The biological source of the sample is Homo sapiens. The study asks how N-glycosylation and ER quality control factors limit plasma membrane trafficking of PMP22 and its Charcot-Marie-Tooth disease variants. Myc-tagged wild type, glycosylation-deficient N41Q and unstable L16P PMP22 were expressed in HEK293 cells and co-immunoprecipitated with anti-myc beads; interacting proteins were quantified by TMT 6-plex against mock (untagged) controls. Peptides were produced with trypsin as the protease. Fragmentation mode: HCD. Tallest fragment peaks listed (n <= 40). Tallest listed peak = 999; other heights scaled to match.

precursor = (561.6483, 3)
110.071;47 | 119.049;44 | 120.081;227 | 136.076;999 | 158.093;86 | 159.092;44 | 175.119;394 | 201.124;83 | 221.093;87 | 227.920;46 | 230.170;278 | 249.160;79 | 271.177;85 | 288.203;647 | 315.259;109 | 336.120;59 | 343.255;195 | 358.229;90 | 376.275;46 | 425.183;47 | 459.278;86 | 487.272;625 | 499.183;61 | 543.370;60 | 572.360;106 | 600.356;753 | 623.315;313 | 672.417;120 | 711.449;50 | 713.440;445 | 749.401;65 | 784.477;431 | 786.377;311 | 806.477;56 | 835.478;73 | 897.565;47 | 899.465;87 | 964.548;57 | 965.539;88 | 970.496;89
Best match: [+229.1629]-QELIALYGYDIR [0.99]
Modified residues: a TMT 6/10/11-plex tag on the N-terminus
Calculated mass: 1681.9242 Da
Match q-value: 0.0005
Protein: Protein CASC3 (CASC3, O15234)
Organism: Homo sapiens
Observed mass: 1681.923 Da
Order not fixed by the main ion series: G8-D10
Annotated peaks:
immonium Y 136.076
y(1)-17 158.093
y(1) 175.119
YG internal 221.093
intact tag 230.170
y(2)-17 271.177
y(2) 288.203
GYD internal 336.120
b(1) 358.229
a(2) 459.278
b(2) 487.272
YGYD internal 499.183
a(3) 572.360
b(3) 600.356
y(5) 623.315
b(4) 713.440
b(5) 784.477
y(6) 786.377
b(6) 897.565
y(7) 899.465
y(8) 970.496